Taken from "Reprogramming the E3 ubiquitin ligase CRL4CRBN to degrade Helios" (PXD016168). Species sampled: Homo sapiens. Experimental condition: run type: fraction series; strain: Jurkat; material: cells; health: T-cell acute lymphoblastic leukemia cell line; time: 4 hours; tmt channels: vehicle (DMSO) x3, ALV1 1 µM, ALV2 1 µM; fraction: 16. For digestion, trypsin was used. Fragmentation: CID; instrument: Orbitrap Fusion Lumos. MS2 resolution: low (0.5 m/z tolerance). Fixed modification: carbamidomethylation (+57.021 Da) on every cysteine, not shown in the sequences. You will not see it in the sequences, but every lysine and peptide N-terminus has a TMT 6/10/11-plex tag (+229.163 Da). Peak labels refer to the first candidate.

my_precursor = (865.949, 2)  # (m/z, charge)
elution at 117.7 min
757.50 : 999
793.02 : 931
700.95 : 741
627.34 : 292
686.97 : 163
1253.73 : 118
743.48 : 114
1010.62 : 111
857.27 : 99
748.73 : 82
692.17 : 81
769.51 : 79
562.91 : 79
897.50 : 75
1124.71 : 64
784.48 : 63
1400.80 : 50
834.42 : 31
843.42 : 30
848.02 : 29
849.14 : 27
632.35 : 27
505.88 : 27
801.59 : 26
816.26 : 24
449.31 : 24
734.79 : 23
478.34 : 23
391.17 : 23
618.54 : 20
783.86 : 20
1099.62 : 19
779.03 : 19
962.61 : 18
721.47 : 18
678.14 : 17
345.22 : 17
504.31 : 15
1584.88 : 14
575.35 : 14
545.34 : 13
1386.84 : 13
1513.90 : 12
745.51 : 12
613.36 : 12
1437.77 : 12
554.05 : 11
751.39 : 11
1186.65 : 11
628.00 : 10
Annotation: 478.34 y4 | 834.42 y7 | 545.34 b3 | 632.35 b4 | 769.51 b5 | 897.50 b6 | 449.31 b6^2 | 1010.62 b7 | 505.88 b7^2 | 1124.71 b8 | 562.91 b8^2 | 1253.73 b9 | 627.34 b9^2 | 1400.80 b10 | 700.95 b10^2 | 1513.90 b11 | 757.50 b11^2 | 1584.88 b12 | 793.02 b12^2 | 692.17 b10-H2O^2 | 857.27 parent-H2O^2
Possible sequences:
* DLSSHQLNEFLAQ (99%)
Mods: only the fixed ones | Calculated mass: 1729.8838 Da | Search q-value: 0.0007 | Taxon: Homo sapiens | Precursor neutral mass: 1729.883 Da | Cleavage: one end was not made by the enzyme